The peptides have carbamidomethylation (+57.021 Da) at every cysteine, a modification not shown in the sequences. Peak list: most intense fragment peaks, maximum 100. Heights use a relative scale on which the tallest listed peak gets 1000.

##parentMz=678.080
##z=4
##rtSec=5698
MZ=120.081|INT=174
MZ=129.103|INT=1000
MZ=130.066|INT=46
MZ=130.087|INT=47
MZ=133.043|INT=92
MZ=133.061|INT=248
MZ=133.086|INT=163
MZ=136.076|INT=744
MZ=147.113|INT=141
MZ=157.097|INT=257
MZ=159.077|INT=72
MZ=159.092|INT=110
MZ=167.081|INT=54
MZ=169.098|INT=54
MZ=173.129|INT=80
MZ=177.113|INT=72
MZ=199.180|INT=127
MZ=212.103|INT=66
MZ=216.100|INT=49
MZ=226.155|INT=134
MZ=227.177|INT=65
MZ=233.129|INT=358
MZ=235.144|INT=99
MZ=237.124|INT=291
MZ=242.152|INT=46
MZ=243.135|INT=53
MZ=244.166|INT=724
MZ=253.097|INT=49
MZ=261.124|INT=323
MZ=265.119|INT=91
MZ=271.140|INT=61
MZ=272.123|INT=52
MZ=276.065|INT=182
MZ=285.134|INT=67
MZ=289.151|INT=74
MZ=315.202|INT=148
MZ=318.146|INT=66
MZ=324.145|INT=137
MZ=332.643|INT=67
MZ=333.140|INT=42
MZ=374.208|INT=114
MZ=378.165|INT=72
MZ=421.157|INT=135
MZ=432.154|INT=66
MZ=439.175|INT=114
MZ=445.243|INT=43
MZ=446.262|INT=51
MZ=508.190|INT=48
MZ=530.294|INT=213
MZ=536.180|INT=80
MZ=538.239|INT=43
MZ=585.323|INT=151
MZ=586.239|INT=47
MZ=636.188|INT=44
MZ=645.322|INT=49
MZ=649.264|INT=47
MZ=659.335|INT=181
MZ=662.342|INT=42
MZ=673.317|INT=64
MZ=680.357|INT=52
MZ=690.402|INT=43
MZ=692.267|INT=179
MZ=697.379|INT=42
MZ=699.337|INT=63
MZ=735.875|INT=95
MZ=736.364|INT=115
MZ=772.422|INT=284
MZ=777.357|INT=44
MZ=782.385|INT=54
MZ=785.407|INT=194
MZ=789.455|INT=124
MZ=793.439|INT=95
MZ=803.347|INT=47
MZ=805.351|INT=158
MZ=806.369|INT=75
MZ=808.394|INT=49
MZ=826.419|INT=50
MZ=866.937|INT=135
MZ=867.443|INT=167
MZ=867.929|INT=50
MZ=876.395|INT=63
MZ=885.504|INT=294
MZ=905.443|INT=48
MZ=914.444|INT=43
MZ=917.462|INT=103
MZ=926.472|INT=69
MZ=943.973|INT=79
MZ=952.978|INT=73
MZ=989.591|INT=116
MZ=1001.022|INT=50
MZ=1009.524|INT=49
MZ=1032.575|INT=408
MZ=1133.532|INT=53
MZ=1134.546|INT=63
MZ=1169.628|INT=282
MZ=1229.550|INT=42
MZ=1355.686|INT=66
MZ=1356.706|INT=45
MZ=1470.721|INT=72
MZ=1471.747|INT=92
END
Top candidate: GVDCPYLATYVDWHFLLESQAPK
How sure: confident, 99%
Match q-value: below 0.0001
Protein match: Amine oxidase [copper-containing] 3 (AOC3, Q16853)
Taxon: Homo sapiens
Precursor neutral mass: 2708.291 Da
Ions assigned:
m/z 120.081: imm F
m/z 129.103: a2
m/z 130.087: y1-NH3
m/z 133.043: imm C(cam)
m/z 136.076: imm Y
m/z 147.113: y1
m/z 157.097: b2
m/z 159.092: imm W
m/z 169.098: int. AP
m/z 199.180: int. LL-CO
m/z 216.100: int. SQ
m/z 226.155: y2-H2O
m/z 227.177: int. LL
m/z 233.129: int. PY-CO
m/z 237.124: int. TY-CO
m/z 243.135: int. LE
m/z 244.166: y2
m/z 261.124: int. PY
m/z 265.119: int. TY
m/z 272.123: b3
m/z 276.065: int. DC
m/z 285.134: int. HF
m/z 315.202: y3
m/z 324.145: int. WH
m/z 374.208: int. PYL
m/z 378.165: int. YVD
m/z 421.157: int. CPY
m/z 432.154: b4
m/z 439.175: int. DWH
m/z 445.243: int. PYLA
m/z 530.294: y5
m/z 536.180: int. DCPY
m/z 538.239: int. VDWH
m/z 585.323: y10++
m/z 586.239: int. DWHF
m/z 659.335: y6
m/z 692.267: b6
m/z 735.875: y12++
m/z 772.422: y7
m/z 777.357: a7
m/z 785.407: y13++
m/z 805.351: b7
m/z 866.937: y14++
m/z 867.443: y14++ isotope
m/z 876.395: b8
m/z 885.504: y8
m/z 917.462: y15++
m/z 943.973: y16-H2O++
m/z 952.978: y16++
m/z 1001.022: y17-NH3++
m/z 1009.524: y17++
m/z 1032.575: y9
m/z 1169.628: y10
m/z 1470.721: y12

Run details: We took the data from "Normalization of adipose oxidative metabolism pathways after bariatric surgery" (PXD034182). Sample from Homo sapiens. Sample details: material: subcutaneous abdominal adipose tissue; clinical group: morbid obesity; time: baseline (at surgery). Digestion protease: trypsin. How were the spectra acquired? On Q Exactive HF, using HCD.